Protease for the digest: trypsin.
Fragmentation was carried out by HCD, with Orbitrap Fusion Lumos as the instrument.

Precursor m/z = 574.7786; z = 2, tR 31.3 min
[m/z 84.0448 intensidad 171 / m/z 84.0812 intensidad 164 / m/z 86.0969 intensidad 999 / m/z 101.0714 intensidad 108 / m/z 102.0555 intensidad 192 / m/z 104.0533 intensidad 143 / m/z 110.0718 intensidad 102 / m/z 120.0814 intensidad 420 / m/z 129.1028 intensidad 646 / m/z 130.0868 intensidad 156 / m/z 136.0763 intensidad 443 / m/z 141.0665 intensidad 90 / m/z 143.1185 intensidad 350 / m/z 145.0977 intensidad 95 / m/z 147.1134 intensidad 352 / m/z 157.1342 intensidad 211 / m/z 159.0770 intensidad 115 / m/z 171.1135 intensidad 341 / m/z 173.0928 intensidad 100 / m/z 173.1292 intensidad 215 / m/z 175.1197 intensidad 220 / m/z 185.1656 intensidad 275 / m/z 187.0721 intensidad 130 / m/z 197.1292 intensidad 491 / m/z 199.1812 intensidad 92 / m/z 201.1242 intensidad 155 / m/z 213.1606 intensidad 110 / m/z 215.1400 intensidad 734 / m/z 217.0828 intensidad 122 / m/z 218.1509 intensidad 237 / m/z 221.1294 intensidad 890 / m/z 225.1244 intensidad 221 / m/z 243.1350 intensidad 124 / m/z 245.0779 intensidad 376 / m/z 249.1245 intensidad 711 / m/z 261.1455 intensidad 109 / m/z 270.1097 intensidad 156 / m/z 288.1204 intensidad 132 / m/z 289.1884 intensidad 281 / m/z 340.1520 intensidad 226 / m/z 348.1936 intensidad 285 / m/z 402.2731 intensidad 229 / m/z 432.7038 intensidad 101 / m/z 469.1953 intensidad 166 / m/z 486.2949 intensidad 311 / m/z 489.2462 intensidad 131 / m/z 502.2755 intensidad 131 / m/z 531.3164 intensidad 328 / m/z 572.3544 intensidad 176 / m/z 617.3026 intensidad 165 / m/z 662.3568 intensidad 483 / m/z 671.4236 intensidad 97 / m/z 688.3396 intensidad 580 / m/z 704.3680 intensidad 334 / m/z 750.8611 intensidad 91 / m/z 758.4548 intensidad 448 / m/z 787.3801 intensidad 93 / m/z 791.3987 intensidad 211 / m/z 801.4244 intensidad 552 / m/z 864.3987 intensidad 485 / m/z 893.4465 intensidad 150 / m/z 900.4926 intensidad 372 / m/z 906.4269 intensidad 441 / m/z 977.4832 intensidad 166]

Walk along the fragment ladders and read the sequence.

Since the precursor at m/z 574.7786 has charge 2+, its neutral mass is 1147.543 Da.

For the y series, read from the C-terminus and start from water plus a proton (19.018):
y1 147.1134: +128.0956 = K
y2 218.1509: +71.0375 = A
y3 289.1884: +71.0375 = A
y4 402.2731: +113.0847 = L/I
y5 531.3164: +129.0433 = E
y6 662.3568: +131.0404 = M
y7 791.3987: +129.0419 = E
y8 906.4269: +115.0282 = D
What is left from the last y ion to MH+: 242.12 = tentatively E + L/I, or K + N, order unknown

These steps get as far as <242.12>DEMELAAK, leaving the gaps open. L = Leu or Ile.

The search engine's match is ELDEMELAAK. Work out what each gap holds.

- EL: calculated 242.127, observed 242.12
Calculated mass 1147.543 Da; observed 1147.543 Da.

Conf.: 0.99
Peaks accounted for:
immonium L/I 86.0969
a2 215.1400
y1-H2O 129.1028
y6 662.3568
y8 906.4269
y1 147.1134
y5 531.3164
y3 289.1884
y2 218.1509
y4 402.2731
b3-H2O 340.1520
b2-H2O 225.1244
y7 791.3987
a1 102.0555
immonium E-H2O 84.0448
b4-H2O 469.1953
immonium K-NH3 84.0812
y1-NH3 130.0868
y2-NH3 201.1242
immonium M 104.0533
b2 243.1350